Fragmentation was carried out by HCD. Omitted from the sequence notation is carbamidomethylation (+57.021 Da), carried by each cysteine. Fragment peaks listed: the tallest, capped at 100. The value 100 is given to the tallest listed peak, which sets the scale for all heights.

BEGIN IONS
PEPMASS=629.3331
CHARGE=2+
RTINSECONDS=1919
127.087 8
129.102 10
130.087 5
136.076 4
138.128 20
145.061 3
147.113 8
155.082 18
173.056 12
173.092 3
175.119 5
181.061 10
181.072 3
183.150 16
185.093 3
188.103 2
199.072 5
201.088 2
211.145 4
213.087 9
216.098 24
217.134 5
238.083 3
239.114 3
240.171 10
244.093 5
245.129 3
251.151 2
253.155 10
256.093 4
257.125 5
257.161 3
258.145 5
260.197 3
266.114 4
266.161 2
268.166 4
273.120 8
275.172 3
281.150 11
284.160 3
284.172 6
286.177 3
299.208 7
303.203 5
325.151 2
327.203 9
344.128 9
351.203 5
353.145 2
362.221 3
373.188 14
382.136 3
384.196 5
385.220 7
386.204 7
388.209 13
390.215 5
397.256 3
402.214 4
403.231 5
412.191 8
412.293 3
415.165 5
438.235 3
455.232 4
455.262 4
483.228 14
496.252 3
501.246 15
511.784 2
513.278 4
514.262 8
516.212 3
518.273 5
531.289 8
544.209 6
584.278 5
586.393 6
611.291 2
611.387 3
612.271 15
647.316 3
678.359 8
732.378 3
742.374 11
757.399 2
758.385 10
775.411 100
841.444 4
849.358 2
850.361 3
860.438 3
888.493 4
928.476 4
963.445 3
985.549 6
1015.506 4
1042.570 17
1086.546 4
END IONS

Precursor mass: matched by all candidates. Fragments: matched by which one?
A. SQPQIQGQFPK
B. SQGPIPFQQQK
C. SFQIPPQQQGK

Chosen: B (SQGPIPFQQQK). Matched b and y ions per candidate: 3 for A, 12 for B and 1 for C.

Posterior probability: 99%
Labelled peaks:
- 147.11: y1
- 275.17: y2
- 403.23: y3
- 531.29: y4
- 678.36: y5
- 775.41: y6
- 388.21: y6++
- 888.49: y7
- 985.55: y8
- 1042.57: y9
- 216.10: b2
- 273.12: b3
- 129.10: y1-H2O
- 130.09: y1-NH3
- 257.16: y2-H2O
- 258.15: y2-NH3
- 385.22: y3-H2O
- 386.20: y3-NH3
- 514.26: y4-NH3
- 758.39: y6-NH3
- 513.28: y9-NH3++
- 199.07: b2-NH3
- 256.09: b3-NH3
- 353.15: b4-NH3
- 188.10: a2
- 268.17: internal GPI
- 373.19: internal PFQ
- 501.25: internal PFQQ